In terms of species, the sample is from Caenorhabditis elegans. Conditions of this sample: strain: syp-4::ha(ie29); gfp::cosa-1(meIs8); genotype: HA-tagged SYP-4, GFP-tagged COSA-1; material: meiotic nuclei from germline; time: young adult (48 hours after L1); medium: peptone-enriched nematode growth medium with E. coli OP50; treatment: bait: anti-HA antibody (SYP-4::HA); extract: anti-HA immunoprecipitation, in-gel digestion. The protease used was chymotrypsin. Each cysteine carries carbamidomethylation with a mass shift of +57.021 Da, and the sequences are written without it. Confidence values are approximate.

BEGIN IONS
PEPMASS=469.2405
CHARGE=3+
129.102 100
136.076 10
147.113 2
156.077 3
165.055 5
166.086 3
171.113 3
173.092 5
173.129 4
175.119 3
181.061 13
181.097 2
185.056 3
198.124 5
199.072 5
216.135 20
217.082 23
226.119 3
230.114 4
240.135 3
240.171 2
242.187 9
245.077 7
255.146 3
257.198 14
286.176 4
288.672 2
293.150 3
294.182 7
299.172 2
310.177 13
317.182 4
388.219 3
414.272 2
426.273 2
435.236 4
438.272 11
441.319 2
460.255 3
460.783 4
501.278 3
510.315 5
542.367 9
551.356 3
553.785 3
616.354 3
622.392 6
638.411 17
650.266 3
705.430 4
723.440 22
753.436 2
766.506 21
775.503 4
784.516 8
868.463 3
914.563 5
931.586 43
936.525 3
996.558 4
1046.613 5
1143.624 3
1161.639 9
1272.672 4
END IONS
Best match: DEDDPQRKKKF
Reliability: 99%
Not ruled out: nothing close
Elemental formula: C60H96N18O21
Theoretical neutral mass: 1404.6997 Da
Precursor error: -0.1 ppm
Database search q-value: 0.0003
Order not fixed by the main ion series: D1-E2, P5-K9
Identified fragments:
y1+ 166.086
a2+ 217.082
b2+ 245.077
y2+ 294.182
internal PQRK 510.315
internal PQRKK 638.411
internal PQRKKK 766.506
y7-NH3+ 914.563
y7+ 931.586
y8+ 1046.613
y9-H2O+ 1143.624
y9+ 1161.639
y10-H2O+ 1272.672